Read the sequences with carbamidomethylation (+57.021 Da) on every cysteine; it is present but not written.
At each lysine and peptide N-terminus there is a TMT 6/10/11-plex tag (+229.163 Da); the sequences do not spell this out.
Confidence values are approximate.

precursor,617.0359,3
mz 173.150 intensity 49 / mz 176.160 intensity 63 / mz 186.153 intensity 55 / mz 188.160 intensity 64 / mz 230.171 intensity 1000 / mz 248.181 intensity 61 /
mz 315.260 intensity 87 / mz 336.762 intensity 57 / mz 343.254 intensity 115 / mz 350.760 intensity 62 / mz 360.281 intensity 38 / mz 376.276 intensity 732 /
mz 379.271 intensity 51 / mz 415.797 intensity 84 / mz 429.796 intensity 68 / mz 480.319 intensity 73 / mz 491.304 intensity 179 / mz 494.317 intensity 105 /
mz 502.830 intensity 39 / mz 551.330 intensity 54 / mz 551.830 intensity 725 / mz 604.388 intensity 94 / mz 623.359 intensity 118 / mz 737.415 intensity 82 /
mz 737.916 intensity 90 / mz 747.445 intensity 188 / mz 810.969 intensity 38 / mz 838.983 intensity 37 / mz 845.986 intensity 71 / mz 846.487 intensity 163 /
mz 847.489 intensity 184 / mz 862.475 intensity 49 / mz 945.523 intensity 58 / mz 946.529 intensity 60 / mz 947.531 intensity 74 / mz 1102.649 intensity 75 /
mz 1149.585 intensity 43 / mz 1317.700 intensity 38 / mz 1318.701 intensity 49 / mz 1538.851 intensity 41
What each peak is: 376.276 (y1 +K) | 491.304 (y2 +D) | 604.388 (y3 +L) | 747.445 (y4 +E(+14.02)) | 862.475 (y5 +D) | 1149.585 (y8 +GTE) | 343.254 (b1 +L) | 350.760 (b2++ +K) | 379.271 (b3++ +G) | 429.796 (b4++ +T) | 494.317 (b5++ +E) | 1102.649 (b6 +D) | 551.830 (b6++) | 623.359 (b7++ +E(+14.02)) | 737.415 (b9++ +LD) | 315.260 (a1) | 230.171 (whole tag) | 737.916 (b9++ iso1)
Potential peptides:
  LKGTEDE(+14.02)LDK (good, 90%)
PTMs: methylation on E7
Elemental formula: C73[13C]12H144N15[15N]3O26
Calculated mass: 1848.0813 Da
Error: +2.5 ppm
Bond coverage: 9 of 9

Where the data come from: The sample under study is from Mus musculus. Sample conditions: strain: C57BL/6 background; material: tibialis anterior muscle; health: mixed: healthy and Duchenne muscular dystrophy models; time: 80 weeks of age; multiplexed genotypes: wild type, mdx, mdx52 (3 mice each); fraction: IEF fraction 59. Cleaved with trypsin. Acquisition: HCD on Q Exactive.